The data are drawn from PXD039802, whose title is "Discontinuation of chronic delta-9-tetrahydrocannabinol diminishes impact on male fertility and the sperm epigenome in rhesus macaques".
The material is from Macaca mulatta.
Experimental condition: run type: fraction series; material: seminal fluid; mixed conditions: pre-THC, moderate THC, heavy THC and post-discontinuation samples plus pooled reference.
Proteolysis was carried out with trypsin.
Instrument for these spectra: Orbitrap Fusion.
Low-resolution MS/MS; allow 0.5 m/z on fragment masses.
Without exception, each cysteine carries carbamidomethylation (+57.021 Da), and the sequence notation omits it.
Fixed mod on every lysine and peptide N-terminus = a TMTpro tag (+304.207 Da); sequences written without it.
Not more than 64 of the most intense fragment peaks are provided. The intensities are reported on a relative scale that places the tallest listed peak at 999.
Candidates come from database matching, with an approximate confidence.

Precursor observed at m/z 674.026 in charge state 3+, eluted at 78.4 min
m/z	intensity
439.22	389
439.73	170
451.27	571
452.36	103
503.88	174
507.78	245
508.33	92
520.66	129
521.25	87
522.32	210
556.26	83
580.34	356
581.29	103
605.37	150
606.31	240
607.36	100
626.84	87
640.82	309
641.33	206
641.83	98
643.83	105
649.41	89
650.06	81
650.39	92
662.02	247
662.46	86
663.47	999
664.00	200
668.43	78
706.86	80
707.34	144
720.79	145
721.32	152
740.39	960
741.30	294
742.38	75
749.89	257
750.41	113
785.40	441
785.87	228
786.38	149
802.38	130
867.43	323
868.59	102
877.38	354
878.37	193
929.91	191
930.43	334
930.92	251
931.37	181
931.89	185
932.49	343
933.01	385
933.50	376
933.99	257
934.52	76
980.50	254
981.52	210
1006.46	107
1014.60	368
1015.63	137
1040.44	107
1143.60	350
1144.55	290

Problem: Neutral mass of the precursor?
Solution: From (m/z − 1.00728) × 3 we get 2019.056 Da.

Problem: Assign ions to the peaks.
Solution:
- 451.27: y1
- 580.34: y2
- 740.39: y3
- 877.38: y4
- 439.22: y4++
- 1040.44: y5
- 520.66: y5++
- 802.38: y10++
- 606.31: b3
- 867.43: b5
- 980.50: b6
- 1143.60: b7
- 640.82: b8++
- 721.32: b9++
- 785.40: b10++
- 452.36: y1 13C
- 581.29: y2 13C
- 607.36: b3 13C
- 741.30: y3 13C
- 868.59: b5 13C
- 878.37: y4 13C
- 1144.55: b7 13C

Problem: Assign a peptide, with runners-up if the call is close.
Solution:
1. LGMFNIYHCEK: 99%

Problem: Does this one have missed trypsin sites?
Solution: Missed cleavages: none.